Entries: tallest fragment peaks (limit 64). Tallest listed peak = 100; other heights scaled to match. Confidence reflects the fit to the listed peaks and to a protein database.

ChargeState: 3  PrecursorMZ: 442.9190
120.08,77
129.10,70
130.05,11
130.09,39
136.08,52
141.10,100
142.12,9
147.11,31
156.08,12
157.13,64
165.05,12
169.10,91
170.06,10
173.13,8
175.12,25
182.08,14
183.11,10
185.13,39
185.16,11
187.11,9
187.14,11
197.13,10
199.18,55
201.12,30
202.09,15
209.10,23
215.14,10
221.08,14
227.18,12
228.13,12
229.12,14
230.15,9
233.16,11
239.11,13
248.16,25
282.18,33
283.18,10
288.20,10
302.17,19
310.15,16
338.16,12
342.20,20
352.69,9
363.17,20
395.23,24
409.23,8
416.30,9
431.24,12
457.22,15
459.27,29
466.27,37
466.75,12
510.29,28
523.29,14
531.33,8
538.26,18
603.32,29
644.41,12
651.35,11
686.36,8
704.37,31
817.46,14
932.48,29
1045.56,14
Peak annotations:
147.11	y1+ +K
248.16	y2+ +T
395.23	y3+ +F
466.27	y4+ +A
603.32	y5+ +H
302.17	y5++
704.37	y6+ +T
352.69	y6++
817.46	y7+ +I
409.23	y7++
932.48	y8+ +D
466.75	y8++
1045.56	y9+ +L
523.29	y9++
169.10	b2+ +PA
282.18	b3+ +L
510.29	b5+ +LD
431.24	b8++ +ITH
129.10	y1-H2O+
130.09	y1-NH3+
230.15	y2-H2O+
686.36	y6-H2O+
141.10	a2+
157.13	int(AL-CO)
185.13	int(AL)
187.14	int(IT-CO)
197.13	int(IT-H2O)
199.18	int(LL-CO)
201.12	int(LD-CO)
209.10	int(HA)
215.14	int(IT)
227.18	int(LL)
229.12	int(LD)
239.11	int(TH)
310.15	int(THA)
342.20	int(LLD)
457.22	int(THAF)
120.08	F immonium
Match: PALLDITHAFTK
P(correct): 99%
Modified residues: none | Calculated monoisotopic mass: 1325.7343 Da | Mass error: +0.6 ppm | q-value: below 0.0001 | Source protein: Solute carrier family 12 member 1 (Slc12a1, P55014) | Location: 691-702

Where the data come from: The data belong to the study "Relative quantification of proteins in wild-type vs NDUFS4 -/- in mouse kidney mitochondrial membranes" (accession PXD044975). Derived from Mus musculus. Sample details: material: kidney mitochondrial membranes; genotype: wild type; health: healthy; time: age 4-5 weeks. The proteins were cleaved with trypsin. Setup: Q Exactive HF, HCD.